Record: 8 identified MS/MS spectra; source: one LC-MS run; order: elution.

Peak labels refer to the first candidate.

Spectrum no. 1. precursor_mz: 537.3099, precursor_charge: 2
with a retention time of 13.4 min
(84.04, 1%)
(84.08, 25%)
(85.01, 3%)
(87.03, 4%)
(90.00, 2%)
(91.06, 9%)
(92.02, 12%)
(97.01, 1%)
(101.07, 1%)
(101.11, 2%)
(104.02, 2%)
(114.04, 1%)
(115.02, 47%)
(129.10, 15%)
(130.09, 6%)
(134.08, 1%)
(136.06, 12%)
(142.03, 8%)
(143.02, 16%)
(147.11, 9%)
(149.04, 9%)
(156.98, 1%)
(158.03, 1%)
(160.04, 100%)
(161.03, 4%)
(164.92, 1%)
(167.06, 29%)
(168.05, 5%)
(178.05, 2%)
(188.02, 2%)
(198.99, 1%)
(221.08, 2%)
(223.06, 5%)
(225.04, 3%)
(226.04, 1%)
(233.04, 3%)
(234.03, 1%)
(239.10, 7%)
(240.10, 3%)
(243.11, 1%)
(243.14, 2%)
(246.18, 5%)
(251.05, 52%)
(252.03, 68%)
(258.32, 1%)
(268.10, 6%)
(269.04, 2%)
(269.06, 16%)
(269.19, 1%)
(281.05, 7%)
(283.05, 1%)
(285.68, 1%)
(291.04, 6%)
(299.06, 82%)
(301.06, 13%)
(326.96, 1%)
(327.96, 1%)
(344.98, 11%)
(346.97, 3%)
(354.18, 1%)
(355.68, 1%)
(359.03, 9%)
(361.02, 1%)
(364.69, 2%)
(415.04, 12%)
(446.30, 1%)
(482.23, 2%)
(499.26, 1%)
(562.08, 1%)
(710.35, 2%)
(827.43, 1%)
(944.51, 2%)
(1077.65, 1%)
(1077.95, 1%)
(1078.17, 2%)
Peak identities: 147.11 is y(1) +K, 246.18 is y(2) +V, 446.30 is y(4) +TV, 944.51 is y(8), 243.14 is b(2) +KN, 499.26 is b(4) +QQ, 364.69 is b(6)²⁺ +QT, 827.43 is b(7) +V, 129.10 is y(1)-H2O, 130.09 is y(1)-NH3, 354.18 is b(3)-NH3, 482.23 is b(4)-NH3, 710.35 is b(6)-H2O, 355.68 is b(6)-H2O²⁺, 101.11 is a(1), 84.04 is imm Q-NH3, 84.08 is imm K-NH3, 101.07 is imm Q
Leading candidate: KNQQQTVVK selected as M+1 (probable)
Mods: none | Organism: Mycolicibacterium smegmatis

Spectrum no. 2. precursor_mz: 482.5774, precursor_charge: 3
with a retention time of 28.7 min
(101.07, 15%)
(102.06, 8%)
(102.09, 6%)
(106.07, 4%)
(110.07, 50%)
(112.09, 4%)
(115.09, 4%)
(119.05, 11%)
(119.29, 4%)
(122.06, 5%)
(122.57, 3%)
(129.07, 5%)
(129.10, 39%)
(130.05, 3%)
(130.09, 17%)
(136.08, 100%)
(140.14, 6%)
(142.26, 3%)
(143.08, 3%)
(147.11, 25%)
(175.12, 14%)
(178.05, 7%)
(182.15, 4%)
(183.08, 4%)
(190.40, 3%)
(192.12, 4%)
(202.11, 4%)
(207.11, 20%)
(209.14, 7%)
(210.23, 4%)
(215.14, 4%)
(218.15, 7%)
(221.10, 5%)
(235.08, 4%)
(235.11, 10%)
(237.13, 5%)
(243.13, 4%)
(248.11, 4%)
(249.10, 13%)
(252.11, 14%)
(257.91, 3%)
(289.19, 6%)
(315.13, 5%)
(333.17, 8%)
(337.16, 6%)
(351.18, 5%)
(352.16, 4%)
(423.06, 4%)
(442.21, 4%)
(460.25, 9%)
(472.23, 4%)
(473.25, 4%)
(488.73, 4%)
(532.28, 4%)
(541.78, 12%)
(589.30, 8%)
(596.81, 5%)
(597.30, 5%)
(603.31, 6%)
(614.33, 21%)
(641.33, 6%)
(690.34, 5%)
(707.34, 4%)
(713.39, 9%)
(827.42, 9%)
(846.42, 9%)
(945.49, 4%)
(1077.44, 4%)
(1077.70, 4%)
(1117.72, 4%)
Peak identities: 147.11 is y(1) +K, 218.15 is y(2) +A, 289.19 is y(3) +A, 532.28 is y(5) +QD, 603.31 is y(6) +A, 846.42 is y(8) +DK, 945.49 is y(9) +V, 473.25 is y(9)²⁺, 541.78 is y(10)²⁺ +H, 641.33 is y(12)²⁺ +AQ, 235.11 is b(2) +YA, 129.10 is y(1)-H2O, 130.09 is y(1)-NH3, 713.39 is y(7)-H2O, 596.81 is y(11)-H2O²⁺, 597.30 is y(11)-NH3²⁺, 207.11 is a(2), 115.09 is internal AA-CO, 143.08 is internal AA, 209.14 is internal HV-CO, 237.13 is internal HV, 315.13 is internal AQD, 337.16 is internal AQH, 352.16 is internal HVD, 101.07 is imm Q, 110.07 is imm H, 136.08 is imm Y
Leading candidate: YAQHVDKAQDAAK selected as M+1 (confident)
Mods: none | Organism: Mycolicibacterium smegmatis

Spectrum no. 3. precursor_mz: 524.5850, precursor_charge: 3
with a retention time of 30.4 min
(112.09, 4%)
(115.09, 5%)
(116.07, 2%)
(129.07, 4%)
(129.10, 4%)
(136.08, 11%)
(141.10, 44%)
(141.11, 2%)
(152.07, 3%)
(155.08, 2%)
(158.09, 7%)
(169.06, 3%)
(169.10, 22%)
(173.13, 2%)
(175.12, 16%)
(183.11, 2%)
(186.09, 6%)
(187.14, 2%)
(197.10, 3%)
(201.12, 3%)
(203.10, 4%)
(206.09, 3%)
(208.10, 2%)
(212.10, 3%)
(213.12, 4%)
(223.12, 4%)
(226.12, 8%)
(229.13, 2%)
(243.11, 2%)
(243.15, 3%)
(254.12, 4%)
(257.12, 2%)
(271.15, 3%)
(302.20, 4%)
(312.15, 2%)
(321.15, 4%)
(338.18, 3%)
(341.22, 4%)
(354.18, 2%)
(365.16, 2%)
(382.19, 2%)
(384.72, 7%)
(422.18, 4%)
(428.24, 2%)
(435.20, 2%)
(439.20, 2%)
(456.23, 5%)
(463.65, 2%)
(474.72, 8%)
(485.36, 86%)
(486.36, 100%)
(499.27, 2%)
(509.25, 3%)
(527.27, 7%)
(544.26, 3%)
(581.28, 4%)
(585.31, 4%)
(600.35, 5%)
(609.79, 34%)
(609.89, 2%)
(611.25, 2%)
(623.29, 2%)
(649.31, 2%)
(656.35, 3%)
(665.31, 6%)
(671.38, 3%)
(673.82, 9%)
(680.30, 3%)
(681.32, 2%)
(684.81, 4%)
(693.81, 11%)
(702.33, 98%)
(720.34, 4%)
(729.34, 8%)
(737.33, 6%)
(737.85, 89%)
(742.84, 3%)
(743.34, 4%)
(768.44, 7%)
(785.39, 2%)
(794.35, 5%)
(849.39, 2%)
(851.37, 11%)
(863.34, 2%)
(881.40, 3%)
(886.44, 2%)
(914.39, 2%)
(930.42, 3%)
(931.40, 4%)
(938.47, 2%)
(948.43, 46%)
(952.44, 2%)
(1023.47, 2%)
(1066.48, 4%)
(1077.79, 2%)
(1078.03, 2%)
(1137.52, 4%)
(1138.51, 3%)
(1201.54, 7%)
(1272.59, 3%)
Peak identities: 175.12 is y(1) +R, 338.18 is y(2) +Y, 509.25 is y(4) +GN, 623.29 is y(6) +GG, 312.15 is y(6)²⁺, 680.30 is y(7) +G, 737.33 is y(8) +G, 794.35 is y(9) +G, 851.37 is y(10) +G, 948.43 is y(11) +P, 474.72 is y(11)²⁺, 581.28 is y(13)²⁺ +GR, 609.79 is y(14)²⁺ +G, 673.82 is y(15)²⁺ +Q, 702.33 is y(16)²⁺ +G, 737.85 is y(17)²⁺ +A, 169.10 is b(2) +PA, 226.12 is b(3) +G, 354.18 is b(4) +Q, 158.09 is y(1)-NH3, 321.15 is y(2)-NH3, 435.20 is y(3)-NH3, 931.40 is y(11)-NH3, 544.26 is y(12)-NH3²⁺, 1201.54 is y(14)-NH3, 665.31 is y(15)-NH3²⁺, 693.81 is y(16)-NH3²⁺, 729.34 is y(17)-NH3²⁺, 141.10 is a(2), 129.07 is internal AG, 155.08 is internal PG, 186.09 is internal GQ, 212.10 is internal PGG, 243.11 is internal GQG, 257.12 is internal AGQ, 271.15 is internal GGR, 112.09 is imm R-NH3, 136.08 is imm Y
Leading candidate: PAGQGGRPGGGGGGGNYR (confident)
Mods: none | Organism: Mycolicibacterium smegmatis

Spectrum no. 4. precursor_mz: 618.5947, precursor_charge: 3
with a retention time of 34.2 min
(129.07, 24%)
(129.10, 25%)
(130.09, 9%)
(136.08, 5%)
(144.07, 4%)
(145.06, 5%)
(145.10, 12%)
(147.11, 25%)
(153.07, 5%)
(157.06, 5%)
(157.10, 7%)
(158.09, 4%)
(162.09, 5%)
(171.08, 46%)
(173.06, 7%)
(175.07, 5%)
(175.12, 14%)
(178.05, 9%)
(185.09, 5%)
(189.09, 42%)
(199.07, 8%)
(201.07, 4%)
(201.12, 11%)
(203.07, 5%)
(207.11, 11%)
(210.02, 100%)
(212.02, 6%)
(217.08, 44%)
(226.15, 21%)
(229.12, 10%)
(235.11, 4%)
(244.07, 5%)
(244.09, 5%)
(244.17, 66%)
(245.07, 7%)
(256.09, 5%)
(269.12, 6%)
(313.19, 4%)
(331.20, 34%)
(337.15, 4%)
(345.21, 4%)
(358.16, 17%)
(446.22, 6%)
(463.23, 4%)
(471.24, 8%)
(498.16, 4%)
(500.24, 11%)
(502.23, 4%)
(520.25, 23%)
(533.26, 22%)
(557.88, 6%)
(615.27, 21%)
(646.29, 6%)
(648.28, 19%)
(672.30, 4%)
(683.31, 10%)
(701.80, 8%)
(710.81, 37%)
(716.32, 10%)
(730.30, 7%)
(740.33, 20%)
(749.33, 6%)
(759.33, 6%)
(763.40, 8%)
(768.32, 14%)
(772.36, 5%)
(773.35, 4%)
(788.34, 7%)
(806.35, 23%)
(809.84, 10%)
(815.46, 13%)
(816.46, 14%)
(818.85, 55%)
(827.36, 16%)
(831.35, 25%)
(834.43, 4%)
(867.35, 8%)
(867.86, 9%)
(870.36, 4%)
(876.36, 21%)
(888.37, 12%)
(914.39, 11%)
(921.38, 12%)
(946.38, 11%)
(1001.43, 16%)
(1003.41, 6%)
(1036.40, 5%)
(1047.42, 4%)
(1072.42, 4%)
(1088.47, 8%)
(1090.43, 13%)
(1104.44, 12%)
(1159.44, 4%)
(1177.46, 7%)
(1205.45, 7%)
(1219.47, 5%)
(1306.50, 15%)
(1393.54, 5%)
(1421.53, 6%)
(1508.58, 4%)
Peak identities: 147.11 is y(1) +K, 244.17 is y(2) +P, 331.20 is y(3) +S, 446.22 is y(4) +D, 533.26 is y(5) +S, 648.28 is y(6) +D, 749.33 is y(7) +T, 806.35 is y(8) +G, 921.38 is y(9) +D, 1036.40 is y(10) +D, 646.29 is y(12)²⁺ +RV, 710.81 is y(13)²⁺ +E, 768.32 is y(14)²⁺ +D, 818.85 is y(15)²⁺ +T, 876.36 is y(16)²⁺ +D, 217.08 is b(2) +TD, 1047.42 is b(9), 1104.44 is b(10) +G, 129.10 is y(1)-H2O, 130.09 is y(1)-NH3, 226.15 is y(2)-H2O, 313.19 is y(3)-H2O, 157.10 is y(3)-H2O²⁺, 788.34 is y(8)-H2O, 701.80 is y(13)-H2O²⁺, 809.84 is y(15)-H2O²⁺, 867.35 is y(16)-H2O²⁺, 199.07 is b(2)-H2O, 189.09 is a(2), 145.06 is internal DG-CO, 173.06 is internal DG, 175.07 is internal DS-CO, 185.09 is internal SP, 203.07 is internal DS, 245.07 is internal DE, 500.24 is internal DERV, 867.86 is y(16)-H2O²⁺ 13C
Leading candidate: TDTDERVDDGTDSDSPK selected as M+1 (confident)
Mods: none

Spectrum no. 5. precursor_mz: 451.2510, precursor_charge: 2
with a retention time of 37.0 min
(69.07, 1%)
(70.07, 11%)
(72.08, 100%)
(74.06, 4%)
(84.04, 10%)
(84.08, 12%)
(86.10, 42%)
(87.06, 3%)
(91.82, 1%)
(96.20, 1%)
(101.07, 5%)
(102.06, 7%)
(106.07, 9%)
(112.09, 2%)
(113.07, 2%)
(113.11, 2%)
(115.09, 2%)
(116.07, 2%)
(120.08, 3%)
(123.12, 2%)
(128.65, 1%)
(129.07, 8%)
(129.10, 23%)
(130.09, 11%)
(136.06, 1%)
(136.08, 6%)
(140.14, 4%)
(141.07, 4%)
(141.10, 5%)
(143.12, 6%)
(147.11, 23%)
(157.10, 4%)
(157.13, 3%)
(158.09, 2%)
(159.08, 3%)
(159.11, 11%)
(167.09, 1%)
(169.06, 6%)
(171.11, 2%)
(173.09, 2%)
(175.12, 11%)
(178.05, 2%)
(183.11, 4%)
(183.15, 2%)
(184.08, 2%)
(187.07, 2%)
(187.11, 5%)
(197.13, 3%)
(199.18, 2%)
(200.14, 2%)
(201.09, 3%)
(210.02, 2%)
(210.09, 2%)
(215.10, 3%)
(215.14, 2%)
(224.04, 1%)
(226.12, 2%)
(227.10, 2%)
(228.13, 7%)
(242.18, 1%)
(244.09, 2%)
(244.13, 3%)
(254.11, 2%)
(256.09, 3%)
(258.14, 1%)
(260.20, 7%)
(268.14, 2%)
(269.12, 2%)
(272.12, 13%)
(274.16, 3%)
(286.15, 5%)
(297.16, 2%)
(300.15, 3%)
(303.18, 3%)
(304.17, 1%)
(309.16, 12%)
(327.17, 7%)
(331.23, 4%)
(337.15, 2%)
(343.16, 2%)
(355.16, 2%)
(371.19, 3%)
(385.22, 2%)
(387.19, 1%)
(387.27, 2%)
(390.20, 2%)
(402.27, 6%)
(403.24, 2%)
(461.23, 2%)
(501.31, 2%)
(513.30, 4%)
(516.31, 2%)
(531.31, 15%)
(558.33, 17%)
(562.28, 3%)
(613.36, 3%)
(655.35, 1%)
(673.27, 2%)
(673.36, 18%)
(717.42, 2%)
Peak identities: 175.12 is y(1) +R, 303.18 is y(2) +Q, 501.31 is y(4) +VV, 558.33 is y(5) +G, 673.36 is y(6) +D, 129.07 is b(2) +AG, 228.13 is b(3) +V, 343.16 is b(4) +D, 158.09 is y(1)-NH3, 286.15 is y(2)-NH3, 385.22 is y(3)-NH3, 655.35 is y(6)-H2O, 101.07 is a(2), 200.14 is a(3), 272.12 is internal GVD, 371.19 is internal VDGV, 72.08 is imm V, 84.04 is imm Q-NH3, 112.09 is imm R-NH3
Leading candidate: AGVDGVVQR selected as M+1 (confident)
Mods: none | Organism: Mycolicibacterium smegmatis

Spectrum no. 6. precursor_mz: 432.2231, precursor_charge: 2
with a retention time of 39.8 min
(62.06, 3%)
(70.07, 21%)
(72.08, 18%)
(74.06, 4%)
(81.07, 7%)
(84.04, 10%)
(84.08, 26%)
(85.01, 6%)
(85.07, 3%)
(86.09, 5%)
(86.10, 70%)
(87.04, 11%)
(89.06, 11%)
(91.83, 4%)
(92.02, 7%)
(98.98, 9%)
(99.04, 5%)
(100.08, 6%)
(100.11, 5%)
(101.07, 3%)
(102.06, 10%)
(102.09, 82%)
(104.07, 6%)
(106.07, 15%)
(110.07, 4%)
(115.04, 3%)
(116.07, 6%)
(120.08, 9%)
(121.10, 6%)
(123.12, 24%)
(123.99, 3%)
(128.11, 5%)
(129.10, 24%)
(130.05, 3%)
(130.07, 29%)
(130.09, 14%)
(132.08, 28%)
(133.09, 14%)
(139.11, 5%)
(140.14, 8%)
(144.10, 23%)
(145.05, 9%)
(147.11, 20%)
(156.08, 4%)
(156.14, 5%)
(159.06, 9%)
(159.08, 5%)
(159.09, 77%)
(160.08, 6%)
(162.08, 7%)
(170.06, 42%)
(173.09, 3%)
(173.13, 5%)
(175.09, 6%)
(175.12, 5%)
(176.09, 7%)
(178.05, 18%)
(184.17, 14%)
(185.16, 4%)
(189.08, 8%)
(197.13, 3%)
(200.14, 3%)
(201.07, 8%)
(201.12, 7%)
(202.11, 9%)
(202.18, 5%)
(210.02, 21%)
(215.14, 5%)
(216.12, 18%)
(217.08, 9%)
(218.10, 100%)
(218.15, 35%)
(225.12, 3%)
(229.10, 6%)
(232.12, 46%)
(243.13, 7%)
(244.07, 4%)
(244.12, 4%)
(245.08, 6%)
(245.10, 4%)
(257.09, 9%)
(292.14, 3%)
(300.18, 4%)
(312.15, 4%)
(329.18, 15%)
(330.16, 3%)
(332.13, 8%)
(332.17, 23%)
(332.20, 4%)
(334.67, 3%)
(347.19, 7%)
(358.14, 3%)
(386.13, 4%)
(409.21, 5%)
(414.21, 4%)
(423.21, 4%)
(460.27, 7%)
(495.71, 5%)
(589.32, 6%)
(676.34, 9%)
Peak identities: 147.11 is y(1) +K, 218.15 is y(2) +A, 347.19 is y(3) +E, 460.27 is y(4) +I, 589.32 is y(5) +E, 676.34 is y(6) +S, 129.10 is y(1)-H2O, 130.09 is y(1)-NH3, 200.14 is y(2)-H2O, 201.12 is y(2)-NH3, 329.18 is y(3)-H2O, 330.16 is y(3)-NH3, 423.21 is precursor-NH3²⁺, 84.04 is imm E-H2O, 84.08 is imm K-NH3, 86.10 is imm L/I, 102.06 is imm E, 159.09 is imm W
Leading candidate: WSEIEAK selected as M+1 (probable)
Mods: none | Organism: Mycolicibacterium smegmatis

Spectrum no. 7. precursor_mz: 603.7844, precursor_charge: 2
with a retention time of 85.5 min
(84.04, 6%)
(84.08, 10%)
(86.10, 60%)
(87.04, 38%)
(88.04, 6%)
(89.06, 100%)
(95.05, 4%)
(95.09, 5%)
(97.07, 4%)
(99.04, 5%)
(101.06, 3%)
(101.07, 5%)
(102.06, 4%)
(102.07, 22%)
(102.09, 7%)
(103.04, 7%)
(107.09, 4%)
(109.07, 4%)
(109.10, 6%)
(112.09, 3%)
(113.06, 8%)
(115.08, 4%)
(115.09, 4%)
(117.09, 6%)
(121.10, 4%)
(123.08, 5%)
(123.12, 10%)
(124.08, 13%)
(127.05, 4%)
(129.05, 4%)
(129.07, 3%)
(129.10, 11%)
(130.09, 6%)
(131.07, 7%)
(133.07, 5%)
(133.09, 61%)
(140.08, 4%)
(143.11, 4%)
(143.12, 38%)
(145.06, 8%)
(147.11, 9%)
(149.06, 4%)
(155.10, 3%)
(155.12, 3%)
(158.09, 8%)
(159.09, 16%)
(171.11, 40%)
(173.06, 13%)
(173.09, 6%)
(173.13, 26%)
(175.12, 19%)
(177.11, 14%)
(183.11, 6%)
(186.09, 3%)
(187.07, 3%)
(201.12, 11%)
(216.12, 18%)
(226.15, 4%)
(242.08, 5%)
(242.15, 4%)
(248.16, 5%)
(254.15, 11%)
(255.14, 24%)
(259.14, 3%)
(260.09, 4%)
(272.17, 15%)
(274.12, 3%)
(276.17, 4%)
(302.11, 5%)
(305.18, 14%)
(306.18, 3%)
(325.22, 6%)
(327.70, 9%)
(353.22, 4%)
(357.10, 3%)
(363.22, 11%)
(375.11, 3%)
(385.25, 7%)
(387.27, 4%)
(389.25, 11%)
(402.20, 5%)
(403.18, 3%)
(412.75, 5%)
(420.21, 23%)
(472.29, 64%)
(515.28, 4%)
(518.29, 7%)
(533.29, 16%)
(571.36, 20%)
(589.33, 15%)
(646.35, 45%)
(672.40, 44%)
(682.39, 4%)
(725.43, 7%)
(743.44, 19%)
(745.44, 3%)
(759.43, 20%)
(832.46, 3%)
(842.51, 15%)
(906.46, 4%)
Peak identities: 147.11 is y(1) +K, 248.16 is y(2) +T, 305.18 is y(3) +G, 420.21 is y(4) +N[Deamidated], 533.29 is y(5) +L, 832.46 is y(7) +WI, 173.06 is b(2) +DG, 260.09 is b(3) +S, 375.11 is b(4) +D, 129.10 is y(1)-H2O, 130.09 is y(1)-NH3, 402.20 is y(4)-H2O, 403.18 is y(4)-NH3, 515.28 is y(5)-H2O, 242.08 is b(3)-H2O, 357.10 is b(4)-H2O, 88.04 is a(1), 145.06 is a(2), 84.08 is imm K-NH3, 86.10 is imm L/I, 159.09 is imm W
Leading candidate: DGSDWILN[Deamidated]GTK (confident)
Mods: deamidation on N8 | Organism: Mycolicibacterium smegmatis

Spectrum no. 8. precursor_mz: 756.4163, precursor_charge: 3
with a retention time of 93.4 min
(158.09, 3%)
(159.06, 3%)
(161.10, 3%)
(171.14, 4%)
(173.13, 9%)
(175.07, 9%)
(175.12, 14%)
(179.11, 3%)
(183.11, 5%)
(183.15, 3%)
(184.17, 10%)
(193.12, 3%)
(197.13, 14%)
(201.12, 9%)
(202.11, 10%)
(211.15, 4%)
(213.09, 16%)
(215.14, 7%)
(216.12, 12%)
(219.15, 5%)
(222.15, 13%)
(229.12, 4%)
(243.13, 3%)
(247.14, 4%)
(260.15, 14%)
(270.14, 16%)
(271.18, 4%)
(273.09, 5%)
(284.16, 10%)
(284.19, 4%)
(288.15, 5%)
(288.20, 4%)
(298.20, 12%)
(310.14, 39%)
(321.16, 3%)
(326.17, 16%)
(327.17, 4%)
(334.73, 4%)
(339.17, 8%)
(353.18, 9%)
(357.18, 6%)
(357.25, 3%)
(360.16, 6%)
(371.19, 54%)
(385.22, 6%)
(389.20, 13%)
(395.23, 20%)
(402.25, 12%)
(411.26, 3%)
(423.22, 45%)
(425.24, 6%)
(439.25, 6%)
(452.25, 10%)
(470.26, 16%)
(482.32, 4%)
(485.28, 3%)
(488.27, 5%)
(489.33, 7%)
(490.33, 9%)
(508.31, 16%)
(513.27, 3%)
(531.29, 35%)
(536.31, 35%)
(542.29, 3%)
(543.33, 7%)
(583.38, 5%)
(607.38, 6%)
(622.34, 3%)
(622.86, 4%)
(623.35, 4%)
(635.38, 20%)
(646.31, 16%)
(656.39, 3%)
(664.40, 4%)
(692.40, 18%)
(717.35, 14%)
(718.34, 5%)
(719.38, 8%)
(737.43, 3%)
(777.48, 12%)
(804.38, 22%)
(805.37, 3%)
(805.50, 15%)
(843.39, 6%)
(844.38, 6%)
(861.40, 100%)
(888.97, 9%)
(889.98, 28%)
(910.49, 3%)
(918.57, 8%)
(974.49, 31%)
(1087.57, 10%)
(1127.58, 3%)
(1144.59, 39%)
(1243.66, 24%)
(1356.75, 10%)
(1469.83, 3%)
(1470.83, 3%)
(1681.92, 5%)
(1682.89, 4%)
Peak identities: 175.12 is y(1) +R, 288.20 is y(2) +L, 402.25 is y(3) +N, 531.29 is y(4) +E, 646.31 is y(5) +D, 717.35 is y(6) +A, 804.38 is y(7) +S, 861.40 is y(8) +G, 974.49 is y(9) +L, 1087.57 is y(10) +L, 1144.59 is y(11) +G, 1243.66 is y(12) +V, 1356.75 is y(13) +I, 1469.83 is y(14) +I, 1681.92 is y(16) +PD, 889.98 is y(17)²⁺ +P, 175.07 is b(2) +SS, 288.15 is b(3) +I, 389.20 is b(4) +T, 488.27 is b(5) +V, 910.49 is b(9), 158.09 is y(1)-NH3, 271.18 is y(2)-NH3, 385.22 is y(3)-NH3, 513.27 is y(4)-H2O, 843.39 is y(8)-H2O, 844.38 is y(8)-NH3, 1127.58 is y(11)-NH3, 270.14 is b(3)-H2O, 371.19 is b(4)-H2O, 470.26 is b(5)-H2O, 173.13 is internal SI-CO, 183.11 is internal SI-H2O, 197.13 is internal VP, 201.12 is internal SI, 213.09 is internal PD, 215.14 is internal IT, 229.12 is internal DI, 310.14 is internal PPD, 326.17 is internal PDI, 339.17 is internal ENL-H2O, 357.18 is internal ENL, 395.23 is internal TVPP, 411.26 is internal ITVP, 423.22 is internal PPDI, 439.25 is internal PDII, 536.31 is internal PPDII, 635.38 is internal PPDIIV, 1470.83 is y(14) 13C
Leading candidate: SSITVPPDIIVGLLGSADENLR selected as M+1 (confident)
Mods: none | Organism: Mycolicibacterium smegmatis

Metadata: Sample origin: Mycolicibacterium smegmatis MC2 155. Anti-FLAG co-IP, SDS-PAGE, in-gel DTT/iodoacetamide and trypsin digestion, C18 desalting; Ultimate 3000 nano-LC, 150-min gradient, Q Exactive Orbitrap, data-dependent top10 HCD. Sample details: strain: MC2155; treatment: anti-FLAG co-immunoprecipitation. The proteins had been digested by trypsin. MS used: Q Exactive.